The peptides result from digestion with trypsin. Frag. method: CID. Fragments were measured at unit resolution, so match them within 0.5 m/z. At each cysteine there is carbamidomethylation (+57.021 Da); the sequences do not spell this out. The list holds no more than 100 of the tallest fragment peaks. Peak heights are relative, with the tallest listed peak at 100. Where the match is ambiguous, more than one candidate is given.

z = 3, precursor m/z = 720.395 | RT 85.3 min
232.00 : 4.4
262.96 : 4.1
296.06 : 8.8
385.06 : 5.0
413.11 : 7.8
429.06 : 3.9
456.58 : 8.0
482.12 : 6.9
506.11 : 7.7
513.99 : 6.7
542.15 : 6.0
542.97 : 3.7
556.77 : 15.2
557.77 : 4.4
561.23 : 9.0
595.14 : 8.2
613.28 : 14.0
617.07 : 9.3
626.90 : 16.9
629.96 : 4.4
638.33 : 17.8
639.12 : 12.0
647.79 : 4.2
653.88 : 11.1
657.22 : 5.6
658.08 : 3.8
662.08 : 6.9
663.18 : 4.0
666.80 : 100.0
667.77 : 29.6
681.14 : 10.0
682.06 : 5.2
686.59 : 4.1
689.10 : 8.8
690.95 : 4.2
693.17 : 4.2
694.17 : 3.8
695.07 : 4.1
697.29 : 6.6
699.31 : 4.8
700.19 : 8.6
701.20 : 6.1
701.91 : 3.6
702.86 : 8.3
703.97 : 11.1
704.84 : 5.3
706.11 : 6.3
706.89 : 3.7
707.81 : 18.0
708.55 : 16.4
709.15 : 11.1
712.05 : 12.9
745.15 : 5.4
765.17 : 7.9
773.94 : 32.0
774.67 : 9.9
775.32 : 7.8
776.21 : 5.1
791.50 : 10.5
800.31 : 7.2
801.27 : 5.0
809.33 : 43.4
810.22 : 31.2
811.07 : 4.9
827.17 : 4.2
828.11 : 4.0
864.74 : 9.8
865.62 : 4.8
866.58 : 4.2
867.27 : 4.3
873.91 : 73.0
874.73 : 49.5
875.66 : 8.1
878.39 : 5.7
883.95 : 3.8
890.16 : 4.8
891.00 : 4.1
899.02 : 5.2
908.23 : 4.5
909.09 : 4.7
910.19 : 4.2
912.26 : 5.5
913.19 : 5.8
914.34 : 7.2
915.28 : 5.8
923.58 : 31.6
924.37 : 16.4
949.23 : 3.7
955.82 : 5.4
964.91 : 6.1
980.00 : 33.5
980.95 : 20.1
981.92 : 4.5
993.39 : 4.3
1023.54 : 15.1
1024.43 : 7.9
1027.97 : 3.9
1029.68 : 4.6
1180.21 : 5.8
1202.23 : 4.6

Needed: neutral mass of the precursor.
2158.163 Da. Working: subtract the proton mass 1.00728 from the m/z, then multiply by 3.

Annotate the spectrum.
232.00 (y2); 561.23 (y5); 775.32 (y7); 556.77 (y10²⁺); 638.33 (y11²⁺); 666.80 (y12²⁺); 773.94 (y14²⁺); 809.33 (y15²⁺); 873.91 (y16²⁺); 923.58 (y17²⁺); 980.00 (y18²⁺); 653.88 (y18³⁺); 1023.54 (y19²⁺); 613.28 (b6); 296.06 (b3-H2O); 708.55 (y13-H2O²⁺ or b7-H2O); 776.21 (y7 isotope)

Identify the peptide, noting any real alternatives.
1. ISLVEALTGYTVHLTTLDGR (0.99)

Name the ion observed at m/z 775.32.
The ion observed at m/z 775.32 is y7. It represents the last 7 residues (LTTLDGR), charge 1+.